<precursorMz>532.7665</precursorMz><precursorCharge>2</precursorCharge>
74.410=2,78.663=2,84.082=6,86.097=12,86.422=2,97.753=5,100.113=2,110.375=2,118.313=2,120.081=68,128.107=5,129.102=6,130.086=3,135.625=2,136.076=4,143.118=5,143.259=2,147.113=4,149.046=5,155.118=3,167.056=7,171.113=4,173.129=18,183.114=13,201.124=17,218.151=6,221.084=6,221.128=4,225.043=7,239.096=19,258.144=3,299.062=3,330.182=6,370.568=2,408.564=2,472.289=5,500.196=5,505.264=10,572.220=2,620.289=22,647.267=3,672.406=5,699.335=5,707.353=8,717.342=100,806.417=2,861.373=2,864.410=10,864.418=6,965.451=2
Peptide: VTFPN(deam)GTEAK (99%)
Modifications: deamidation on N5; Mass error: -0.1 ppm; Intensity explained: 67%; Bond coverage: 7 of 9; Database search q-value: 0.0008; Precursor neutral mass: 1063.518 Da; Order taken from the database: G6-E8
Peak assignments: 147.113 y1 | 218.151 y2 | 505.264 y5 | 620.289 y6 | 717.342 y7 | 864.410 y8 | 965.451 y9 | 201.124 b2 | 129.102 y1-H2O | 130.086 y1-NH3 | 699.335 y7-H2O | 183.114 b2-H2O | 330.182 b3-H2O | 173.129 a2 | 500.196 int PN(deam)GTE | 84.082 imm(K-NH3) | 120.081 imm(F)

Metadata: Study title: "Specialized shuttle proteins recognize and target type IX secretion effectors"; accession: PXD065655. Derived from Flavobacterium johnsoniae. Sample conditions: strain: CJ1827 (streptomycin-resistant derivative of ATCC 17061); material: cell lysate; medium: Casitone Yeast Extract (CYE); extract: anti-GFP co-immunoprecipitation after DSSO cross-linking. The proteins had been digested by trypsin. Data acquired on Q Exactive Plus. Multiply charged fragments may be listed at their singly charged m/z, since the data were charge-deconvoluted.